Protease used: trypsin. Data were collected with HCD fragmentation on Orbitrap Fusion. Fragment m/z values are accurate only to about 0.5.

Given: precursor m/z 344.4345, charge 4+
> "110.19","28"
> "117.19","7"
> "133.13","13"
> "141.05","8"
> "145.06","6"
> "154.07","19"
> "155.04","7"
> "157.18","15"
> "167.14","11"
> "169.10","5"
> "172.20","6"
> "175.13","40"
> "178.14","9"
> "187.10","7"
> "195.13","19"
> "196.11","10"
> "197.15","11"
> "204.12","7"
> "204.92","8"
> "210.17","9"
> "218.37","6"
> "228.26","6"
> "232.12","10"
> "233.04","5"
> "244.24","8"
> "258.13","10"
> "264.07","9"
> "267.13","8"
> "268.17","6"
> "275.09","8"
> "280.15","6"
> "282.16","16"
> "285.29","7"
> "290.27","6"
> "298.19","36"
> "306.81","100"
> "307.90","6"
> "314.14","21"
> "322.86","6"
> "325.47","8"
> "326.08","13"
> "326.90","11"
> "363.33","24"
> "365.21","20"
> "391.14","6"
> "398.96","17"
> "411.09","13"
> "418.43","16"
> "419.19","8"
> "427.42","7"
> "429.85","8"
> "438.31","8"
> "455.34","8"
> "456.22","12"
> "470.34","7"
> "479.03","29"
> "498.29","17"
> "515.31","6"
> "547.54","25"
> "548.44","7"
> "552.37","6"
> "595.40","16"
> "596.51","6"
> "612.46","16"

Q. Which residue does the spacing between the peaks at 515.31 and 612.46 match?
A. The distance between the peaks is 97.15, which fits the residue mass of proline (P), 97.05.

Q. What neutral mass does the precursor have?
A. Neutral mass = 4 × (m/z − 1.00728) = 1373.709 Da.

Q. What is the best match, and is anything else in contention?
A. SGHHC[Carbamidomethyl]ALPALRR - 0.99

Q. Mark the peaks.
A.
110.19 → imm. H
117.19 → a2
145.06 → b2
175.13 → y1
210.17 → b4++
264.07 → b3-H2O
282.16 → b3
306.81 → y5++
363.33 → y6++
398.96 → y7++
479.03 → y8++
515.31 → y4
547.54 → y9++
595.40 → y5-NH3
596.51 → y5-NH3 13C
612.46 → y5

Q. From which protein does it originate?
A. cysteine desulfurase (KEC54_06695, A0AAX3WM19), residues 630 to 641; it is shared, with other genes numbering 1.